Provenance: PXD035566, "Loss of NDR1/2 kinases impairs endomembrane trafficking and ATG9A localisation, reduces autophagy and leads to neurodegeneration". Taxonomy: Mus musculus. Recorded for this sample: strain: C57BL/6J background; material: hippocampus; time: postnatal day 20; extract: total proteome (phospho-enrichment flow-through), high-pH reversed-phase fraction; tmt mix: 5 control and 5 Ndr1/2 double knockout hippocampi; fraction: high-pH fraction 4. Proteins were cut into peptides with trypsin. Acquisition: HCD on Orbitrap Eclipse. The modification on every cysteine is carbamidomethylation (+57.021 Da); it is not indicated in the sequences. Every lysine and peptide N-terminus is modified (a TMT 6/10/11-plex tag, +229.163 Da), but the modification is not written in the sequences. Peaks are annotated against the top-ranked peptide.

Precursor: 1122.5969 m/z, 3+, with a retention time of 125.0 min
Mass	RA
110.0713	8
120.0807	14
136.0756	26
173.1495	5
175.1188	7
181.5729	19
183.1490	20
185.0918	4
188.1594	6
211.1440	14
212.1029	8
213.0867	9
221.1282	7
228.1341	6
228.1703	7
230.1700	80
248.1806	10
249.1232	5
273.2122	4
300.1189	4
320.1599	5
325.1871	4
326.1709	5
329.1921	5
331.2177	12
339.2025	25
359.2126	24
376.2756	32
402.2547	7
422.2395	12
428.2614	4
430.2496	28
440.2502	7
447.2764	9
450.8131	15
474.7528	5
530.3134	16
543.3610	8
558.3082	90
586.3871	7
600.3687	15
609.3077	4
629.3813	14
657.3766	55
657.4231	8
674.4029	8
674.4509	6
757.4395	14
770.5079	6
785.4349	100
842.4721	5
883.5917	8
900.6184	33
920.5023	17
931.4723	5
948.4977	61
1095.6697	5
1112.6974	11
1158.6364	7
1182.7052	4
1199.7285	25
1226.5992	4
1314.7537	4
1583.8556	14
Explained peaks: y1 +K = 376.28 | y4 +AAR = 674.45 | y6 +LL = 900.62 | y6^2+ = 450.81 | y8 +PD = 1112.70 | y9 +S = 1199.73 | y9^2+ = 600.37 | y10 +D = 1314.75 | b1 +E = 359.21 | b2 +A = 430.25 | b3 +Q = 558.31 | b4 +V = 657.38 | b5 +Q = 785.43 | b6 +Y = 948.50 | b8 +PL = 1158.64 | y3-17 = 586.39 | y4-17 = 657.42 | y5-17 = 770.51 | y6-17 = 883.59 | y8-17 = 1095.67 | y9-17 = 1182.71 | y13-64 = 1583.86 | b6-17 = 931.47 | a1 = 331.22 | a2 = 402.25 | a3 = 530.31 | a4 = 629.38 | a5 = 757.44 | a6 = 920.50 | int PL-28 = 183.15 | int SP = 185.09 | int PL = 211.14 | int PD = 213.09 | int TF-28 = 221.13 | int QV = 228.13 | int TF = 249.12 | int DSP = 300.12 | int TFA = 320.16 | int PDL = 326.17 | int PLQ = 339.20 | int PLQT = 440.25 | imm. F = 120.08 | imm. Y = 136.08 | cleaved tag = 230.17
Shortlist:
1. EAQVQYPLQTFAIGM[+15.9949]EDSPDLLAARK, very strong
PTMs: oxidation on M15; Monoisotopic mass: 3364.7743 Da; Error: -1.6 ppm; Share of listed intensity explained: 86%; Cleavages seen: 13 of 25; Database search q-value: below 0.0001; Protein match: Asparagine synthetase [glutamine-hydrolyzing] (Asns, Q61024); Residues whose order the peaks leave open: P7-L8, Q9-E16, P19-D20, A23-R25